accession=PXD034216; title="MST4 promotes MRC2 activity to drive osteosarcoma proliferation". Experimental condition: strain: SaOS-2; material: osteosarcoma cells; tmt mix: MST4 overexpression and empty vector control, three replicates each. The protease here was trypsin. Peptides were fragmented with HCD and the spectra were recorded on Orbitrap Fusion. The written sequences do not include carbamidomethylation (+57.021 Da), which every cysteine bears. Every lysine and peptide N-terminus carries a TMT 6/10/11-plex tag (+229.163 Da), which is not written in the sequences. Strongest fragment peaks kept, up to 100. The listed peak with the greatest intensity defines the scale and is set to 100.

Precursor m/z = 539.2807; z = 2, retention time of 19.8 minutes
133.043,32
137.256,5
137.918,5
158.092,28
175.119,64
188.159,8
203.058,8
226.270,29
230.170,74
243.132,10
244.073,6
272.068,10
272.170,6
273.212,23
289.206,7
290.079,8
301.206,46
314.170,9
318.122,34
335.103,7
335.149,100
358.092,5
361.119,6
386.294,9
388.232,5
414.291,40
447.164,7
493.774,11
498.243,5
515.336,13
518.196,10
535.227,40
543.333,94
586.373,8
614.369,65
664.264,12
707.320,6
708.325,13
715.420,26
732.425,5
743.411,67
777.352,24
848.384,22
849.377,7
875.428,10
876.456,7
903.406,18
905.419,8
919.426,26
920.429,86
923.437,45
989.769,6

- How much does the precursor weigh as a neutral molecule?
  Result 1076.547 Da; calc: (m/z − 1.00728) × 2.

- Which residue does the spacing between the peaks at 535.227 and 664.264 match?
  The spacing comes out at 129.037. That corresponds to glutamate (E), residue mass 129.043.

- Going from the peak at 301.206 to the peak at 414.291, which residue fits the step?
  The gap equals 113.085 and corresponds to leucine or isoleucine (L/I), which has a residue mass of 113.084.

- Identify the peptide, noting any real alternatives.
  ALEAECR
ID confidence: 99%

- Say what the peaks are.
  C(cam) immonium 133.043, y(1)-NH3 158.092, y(1) 175.119, intact tag 230.170, internal-LE 243.132, internal-EC-H2O 272.068, a(1) 273.212, internal-EC 290.079, b(1) 301.206, internal-LEA 314.170, y(2)-NH3 318.122, y(2) 335.149, internal-AEC 361.119, a(2) 386.294, b(2) 414.291, y(3)-NH3 447.164, a(3) 515.336, y(4)-NH3 518.196, y(4) 535.227, b(3) 543.333, a(4) 586.373, b(4) 614.369, y(5) 664.264, a(5) 715.420, b(5) 743.411, y(6) 777.352